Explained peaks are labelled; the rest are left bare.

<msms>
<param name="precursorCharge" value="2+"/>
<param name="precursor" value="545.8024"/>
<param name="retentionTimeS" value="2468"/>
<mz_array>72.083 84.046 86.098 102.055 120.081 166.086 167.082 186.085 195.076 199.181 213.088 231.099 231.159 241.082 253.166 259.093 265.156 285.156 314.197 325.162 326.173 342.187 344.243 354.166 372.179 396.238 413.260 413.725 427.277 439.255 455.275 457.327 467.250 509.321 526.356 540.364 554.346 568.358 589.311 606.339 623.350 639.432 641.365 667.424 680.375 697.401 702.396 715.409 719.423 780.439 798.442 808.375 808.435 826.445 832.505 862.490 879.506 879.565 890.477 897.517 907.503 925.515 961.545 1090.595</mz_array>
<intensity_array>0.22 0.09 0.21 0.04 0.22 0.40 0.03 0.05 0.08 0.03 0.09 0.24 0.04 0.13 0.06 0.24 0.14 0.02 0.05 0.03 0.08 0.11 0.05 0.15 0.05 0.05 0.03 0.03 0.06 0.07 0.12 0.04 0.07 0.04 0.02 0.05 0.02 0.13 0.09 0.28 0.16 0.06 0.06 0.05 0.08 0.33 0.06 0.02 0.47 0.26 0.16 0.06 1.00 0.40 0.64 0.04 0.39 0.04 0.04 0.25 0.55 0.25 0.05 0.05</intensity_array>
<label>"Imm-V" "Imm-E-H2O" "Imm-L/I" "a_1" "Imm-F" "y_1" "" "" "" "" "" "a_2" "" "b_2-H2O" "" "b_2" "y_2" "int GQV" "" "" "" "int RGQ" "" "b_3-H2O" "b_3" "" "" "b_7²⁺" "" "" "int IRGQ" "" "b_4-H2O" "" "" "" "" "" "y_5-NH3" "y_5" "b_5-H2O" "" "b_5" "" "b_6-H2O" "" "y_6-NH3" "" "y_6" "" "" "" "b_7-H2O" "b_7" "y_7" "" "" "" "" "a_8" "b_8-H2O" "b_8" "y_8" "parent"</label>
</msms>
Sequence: EEIIRGQVF - 99%
Elemental formula: C49H79N13O15; Calculated monoisotopic mass: 1089.5819 Da; Mass error: +7.7 ppm; Matched intensity: 73%; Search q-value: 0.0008; Protein: Serine/threonine-protein kinase pim-1 (PIM1, P11309); Position in protein: 246-254; Protein's organism: Homo sapiens; Observed mass: 1089.590 Da

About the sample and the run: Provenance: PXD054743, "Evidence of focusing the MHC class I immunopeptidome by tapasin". Sampled organism(s): Homo sapiens. Non-denaturing cell lysis, MHC class I immunoaffinity purification with pan-HLA class I antibody W6/32, acid elution of peptides, fractionation into 9 peptide pools per line; DDA on a SCIEX TripleTOF 5600+. Conditions of this sample: strain: LCL 721.220; material: B-lymphoblast cell line; genotype: HLA-B*44:02 with tapasin; extract: MHC class I immunoaffinity purified peptides, acid eluted; fraction: 7. Enzyme field: none; sample not digested. The measurements were made on TripleTOF 5600.